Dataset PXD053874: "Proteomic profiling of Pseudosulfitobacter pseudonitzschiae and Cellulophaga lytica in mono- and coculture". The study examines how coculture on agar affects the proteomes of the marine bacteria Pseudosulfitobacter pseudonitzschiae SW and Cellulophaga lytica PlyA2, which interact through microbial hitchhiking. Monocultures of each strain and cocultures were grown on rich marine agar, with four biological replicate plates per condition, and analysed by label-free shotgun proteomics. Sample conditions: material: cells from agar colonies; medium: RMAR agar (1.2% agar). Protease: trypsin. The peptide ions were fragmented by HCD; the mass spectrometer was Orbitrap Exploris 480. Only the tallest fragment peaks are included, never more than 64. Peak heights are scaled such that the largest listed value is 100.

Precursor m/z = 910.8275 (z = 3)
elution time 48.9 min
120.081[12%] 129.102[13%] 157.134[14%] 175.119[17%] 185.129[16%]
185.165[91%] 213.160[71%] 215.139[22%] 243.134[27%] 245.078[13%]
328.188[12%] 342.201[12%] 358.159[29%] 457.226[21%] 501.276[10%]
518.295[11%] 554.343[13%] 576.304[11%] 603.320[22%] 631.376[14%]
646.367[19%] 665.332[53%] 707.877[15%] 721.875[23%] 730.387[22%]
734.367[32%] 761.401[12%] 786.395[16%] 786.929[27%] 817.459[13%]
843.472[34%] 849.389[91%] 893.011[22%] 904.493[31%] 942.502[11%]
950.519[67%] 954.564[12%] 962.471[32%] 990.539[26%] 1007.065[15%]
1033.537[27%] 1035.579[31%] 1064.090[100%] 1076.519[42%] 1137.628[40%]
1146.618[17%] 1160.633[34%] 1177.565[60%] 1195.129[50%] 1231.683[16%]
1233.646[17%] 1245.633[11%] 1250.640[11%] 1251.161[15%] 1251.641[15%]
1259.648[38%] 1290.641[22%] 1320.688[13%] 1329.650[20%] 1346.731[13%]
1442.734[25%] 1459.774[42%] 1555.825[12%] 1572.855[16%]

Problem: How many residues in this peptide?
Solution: It contains 25 residues.

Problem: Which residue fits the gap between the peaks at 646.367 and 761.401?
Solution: The peaks are 115.034 apart, matching aspartate (D) with residue mass 115.027.

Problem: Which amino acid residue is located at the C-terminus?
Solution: Arginine [R].

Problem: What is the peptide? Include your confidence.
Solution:
1. VLEDFGGIDVLINNAGITKDNLLMR (prob. 99%)

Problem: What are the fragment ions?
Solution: 1064.090 y20^2, 185.165 a2, 213.160 b2, 950.519 y17^2, 1195.129 y22^2, 1459.774 y13, 1137.628 y21^2, 1259.648 y23^2, 843.472 y15^2, 1160.633 y10, 1035.579 y19^2, 358.159 internal-LED, 786.929 y14^2, 243.134 internal-LE, 990.539 y8, 1442.734 y13-17, 721.875 y13-17^2, 730.387 y13^2, 215.139 internal-IT, 893.011 y16^2, 457.226 b4, 646.367 y5, 175.119 y1, 1572.855 y14, 1231.683 y11, 1251.161 y23-17^2, 1007.065 y18^2, 245.078 internal-ED, 761.401 y6, 1555.825 y14-17, 328.188 internal-IDV, 342.201 b3, 120.081 F immonium, 1250.640 y23-18^2